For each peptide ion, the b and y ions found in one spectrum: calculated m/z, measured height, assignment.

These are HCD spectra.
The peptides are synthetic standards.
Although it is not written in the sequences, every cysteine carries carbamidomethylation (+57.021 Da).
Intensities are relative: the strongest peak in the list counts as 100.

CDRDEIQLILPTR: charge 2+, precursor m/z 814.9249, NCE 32
175.119		61 y1
276.065		7 b2
373.219		60 y3
432.166		16 b3
459.193		17 b7^2
486.303		44 y4
515.735		14 b8^2
547.193		27 b4
572.277		6 b9^2
599.388		17 y5
676.236		17 b5
677.396		100 y11^2
712.472		14 y6
840.530		30 y7
917.378		15 b7
953.614		29 y8
1030.462		22 b8
1082.657		24 y9
1143.546		26 b9
1197.684		17 y10
1256.630		47 b10
1454.731		10 b12

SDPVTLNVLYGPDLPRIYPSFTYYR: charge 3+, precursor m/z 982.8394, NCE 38
175.119		58 y1
300.119		22 b3
338.182		7 y2
500.235		11 b5
501.246		11 y3
731.878		25 y11^2
788.420		100 y12^2
922.970		23 y15^2
933.446		33 y7
1004.502		29 y16^2
1061.044		26 y17^2
1096.510		12 y8
1110.578		18 y18^2
1167.599		26 y19^2
1209.594		13 y9
1274.665		22 y21^2

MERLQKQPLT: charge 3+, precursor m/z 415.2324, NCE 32
120.066		100 y1
233.150		12 y2
261.090		5 b2
330.202		32 y3
393.718		13 b6^2
417.191		20 b3
457.747		66 b7^2
506.274		28 b8^2
530.276		14 b4
556.825		34 y9^2
658.334		49 b5
786.429		48 b6
914.488		24 b7

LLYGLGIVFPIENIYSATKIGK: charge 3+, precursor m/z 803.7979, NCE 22
147.113		1 y1
204.134		1 y2
227.175		36 b2
317.218		1 y3
390.239		11 b3
434.250		1 y8^2
445.313		1 y4
447.260		18 b4
546.361		1 y5
547.814		1 y10^2
560.344		25 b5
612.335		1 y11^2
617.366		10 b6
704.430		3 y7
717.404		16 y13^2
730.450		14 b7
790.938		33 y14^2
829.518		7 b8
840.472		62 y15^2
867.493		6 y8
897.014		22 y16^2
925.525		100 y17^2
976.587		3 b9
980.578		1 y9
982.067		14 y18^2
1010.578		44 y19^2
1092.109		55 y20^2
1094.620		1 y10
1148.651		2 y21^2
1433.800		4 y13
1580.868		1 y14

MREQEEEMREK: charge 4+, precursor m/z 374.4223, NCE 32
147.113		51 y1
282.152		92 y4^2
288.149		67 b2
346.673		46 y5^2
417.191		52 b3
432.257		84 y3
545.250		54 b4
563.297		100 y4
692.340		97 y5
821.382		55 y6